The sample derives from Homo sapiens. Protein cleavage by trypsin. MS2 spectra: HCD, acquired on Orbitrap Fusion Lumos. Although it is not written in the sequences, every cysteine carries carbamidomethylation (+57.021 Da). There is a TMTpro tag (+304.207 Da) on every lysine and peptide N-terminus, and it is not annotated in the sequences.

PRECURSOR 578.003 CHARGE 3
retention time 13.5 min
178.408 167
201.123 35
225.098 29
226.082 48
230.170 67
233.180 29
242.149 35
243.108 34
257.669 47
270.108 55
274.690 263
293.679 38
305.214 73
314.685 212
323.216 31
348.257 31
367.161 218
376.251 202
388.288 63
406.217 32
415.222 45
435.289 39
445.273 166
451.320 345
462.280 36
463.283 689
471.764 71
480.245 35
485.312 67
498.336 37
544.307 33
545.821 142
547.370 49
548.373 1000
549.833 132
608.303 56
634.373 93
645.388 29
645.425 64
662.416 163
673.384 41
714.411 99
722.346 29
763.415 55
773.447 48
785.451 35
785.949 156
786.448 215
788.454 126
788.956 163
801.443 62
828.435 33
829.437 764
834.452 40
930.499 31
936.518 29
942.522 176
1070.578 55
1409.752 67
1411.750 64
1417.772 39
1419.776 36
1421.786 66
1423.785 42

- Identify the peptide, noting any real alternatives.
  ASPPGDLQNPK
How sure: very strong, 99%

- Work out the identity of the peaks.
  * 242.149 = internal LQ
* 243.108 = internal QN
* 270.108 = internal PGD
* 274.690 = y2++
* 305.214 = whole tag
* 348.257 = a1
* 367.161 = internal PPGD
* 376.251 = b1
* 435.289 = a2
* 445.273 = b2-H2O
* 451.320 = y1
* 463.283 = b2
* 480.245 = internal PPGDL
* 548.373 = y2
* 608.303 = internal PPGDLQ
* 645.388 = y3-NH3
* 662.416 = y3
* 714.411 = b5
* 773.447 = y4-NH3
* 801.443 = a6
* 829.437 = b6
* 942.522 = b7
* 1070.578 = b8